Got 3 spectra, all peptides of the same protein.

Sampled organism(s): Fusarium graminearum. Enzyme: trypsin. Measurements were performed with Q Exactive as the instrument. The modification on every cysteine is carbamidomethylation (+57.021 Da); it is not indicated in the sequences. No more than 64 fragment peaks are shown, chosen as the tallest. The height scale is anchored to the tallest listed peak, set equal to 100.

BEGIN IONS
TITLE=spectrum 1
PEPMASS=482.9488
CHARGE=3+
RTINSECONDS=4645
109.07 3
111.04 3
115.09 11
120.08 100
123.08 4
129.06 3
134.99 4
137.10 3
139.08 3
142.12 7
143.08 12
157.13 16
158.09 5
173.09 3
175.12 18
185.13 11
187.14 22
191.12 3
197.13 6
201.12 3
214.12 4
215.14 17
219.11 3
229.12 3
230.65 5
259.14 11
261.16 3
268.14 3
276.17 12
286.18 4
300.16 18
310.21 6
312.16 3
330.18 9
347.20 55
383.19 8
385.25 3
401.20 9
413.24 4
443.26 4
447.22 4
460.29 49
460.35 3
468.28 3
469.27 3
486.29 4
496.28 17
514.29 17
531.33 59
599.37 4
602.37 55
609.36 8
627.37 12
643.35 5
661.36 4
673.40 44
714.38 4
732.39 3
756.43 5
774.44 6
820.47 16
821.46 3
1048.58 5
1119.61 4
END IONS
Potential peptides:
- ITLADLFAAAIATR, 0.99
Peaks accounted for: 115.09: int(AA-CO), 120.08: immonium F, 143.08: int(AA), 157.13: int(LA-CO), 158.09: y1-NH3, 173.09: int(AT), 175.12: y1, 185.13: int(LA), 187.14: a2, 191.12: int(FA-CO), 197.13: b2-H2O, 201.12: int(DL-CO), 214.12: int(AAA), 215.14: b2, 219.11: int(FA), 229.12: int(DL), 230.65: y4^2, 259.14: y2-NH3, 261.16: int(LF), 276.17: y2, 286.18: int(TLA), 300.16: int(LAD), 310.21: b3-H2O, 330.18: y3-NH3, 347.20: y3, 401.20: int(TLAD), 413.24: int(LADL), 443.26: y4-NH3, 447.22: int(ADLF), 460.29: y4, 486.29: a5, 496.28: b5-H2O, 514.29: b5, 531.33: y5, 599.37: a6, 602.37: y6, 609.36: b6-H2O, 627.37: b6, 673.40: y7, 756.43: b7-H2O, 774.44: b7, 820.47: y8, 1048.58: y10, 1119.61: y11

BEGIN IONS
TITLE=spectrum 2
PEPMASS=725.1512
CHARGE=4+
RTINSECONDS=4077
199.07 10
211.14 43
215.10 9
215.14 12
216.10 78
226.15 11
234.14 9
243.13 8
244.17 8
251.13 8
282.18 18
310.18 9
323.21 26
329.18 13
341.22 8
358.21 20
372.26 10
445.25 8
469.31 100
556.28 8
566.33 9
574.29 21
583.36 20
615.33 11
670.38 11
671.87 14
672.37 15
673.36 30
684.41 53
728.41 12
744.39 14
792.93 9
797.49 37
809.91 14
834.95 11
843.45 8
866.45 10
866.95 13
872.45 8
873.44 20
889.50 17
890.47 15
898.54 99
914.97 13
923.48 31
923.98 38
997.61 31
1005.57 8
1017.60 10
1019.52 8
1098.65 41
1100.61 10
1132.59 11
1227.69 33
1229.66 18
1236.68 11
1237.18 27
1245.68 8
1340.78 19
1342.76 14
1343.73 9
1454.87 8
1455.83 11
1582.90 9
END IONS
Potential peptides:
- SQPIFSEVAEKVELLETVTLTNPPKK, 0.98
Peaks accounted for: 199.07: b2-NH3, 211.14: int(PI), 215.14: int(TL), 216.10: b2, 226.15: int(PK), 243.13: int(EL), 323.21: int(PPK), 329.18: int(AEK), 358.21: int(PIF), 372.26: y3, 445.25: int(PIFS), 469.31: y4, 556.28: b5-NH3, 566.33: y5-NH3, 574.29: int(PIFSE), 583.36: y5, 673.36: int(PIFSEV), 684.41: y6, 797.49: y7, 898.54: y8, 997.61: y9, 1005.57: y18^2, 1098.65: y10, 1227.69: y11, 1236.68: y22^2, 1237.18: y22^2 13C, 1340.78: y12, 1582.90: y14

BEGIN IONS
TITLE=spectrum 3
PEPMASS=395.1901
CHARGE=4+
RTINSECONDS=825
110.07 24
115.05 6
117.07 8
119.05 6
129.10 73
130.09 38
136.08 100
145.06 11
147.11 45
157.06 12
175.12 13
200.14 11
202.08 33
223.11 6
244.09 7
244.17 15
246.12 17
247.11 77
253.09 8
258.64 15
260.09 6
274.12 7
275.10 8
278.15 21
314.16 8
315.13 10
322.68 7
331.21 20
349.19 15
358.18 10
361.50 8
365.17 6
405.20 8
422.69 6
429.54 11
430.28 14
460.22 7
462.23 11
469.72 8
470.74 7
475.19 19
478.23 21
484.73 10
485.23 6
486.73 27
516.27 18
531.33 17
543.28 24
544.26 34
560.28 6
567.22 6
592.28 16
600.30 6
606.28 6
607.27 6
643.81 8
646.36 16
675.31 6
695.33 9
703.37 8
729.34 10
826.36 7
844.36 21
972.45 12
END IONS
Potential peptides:
- QYSNIKDHNEAMK, 0.99
Peaks accounted for: 110.07: immonium H, 129.10: y1-H2O, 130.09: y1-NH3, 136.08: immonium Y, 147.11: y1, 202.08: int(SN), 244.09: int(NE), 253.09: int(DH), 274.12: b2-H2O, 275.10: b2-NH3, 278.15: y2, 315.13: int(NEA), 349.19: y3, 365.17: y6^2, 422.69: y7^2, 429.54: y11^3, 460.22: y4-H2O, 475.19: b4-H2O, 478.23: y4, 484.73: b8-H2O^2, 485.23: b8-NH3^2, 486.73: y8^2, 543.28: y9^2, 592.28: y5, 600.30: y10^2, 606.28: b5, 643.81: y11^2, 729.34: y6, 826.36: y7-H2O, 844.36: y7, 972.45: y8

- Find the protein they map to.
  Uncharacterized protein (FUG_LOCUS421355, A0A2H3HCL8, Gibberella zeae).

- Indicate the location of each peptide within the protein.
  ITLADLFAAAIATR (155-168), SQPIFSEVAEKVELLETVTLTNPPKK (194-219), QYSNIKDHNEAMK (284-296).

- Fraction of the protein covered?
  53 of its 425 residues (12%).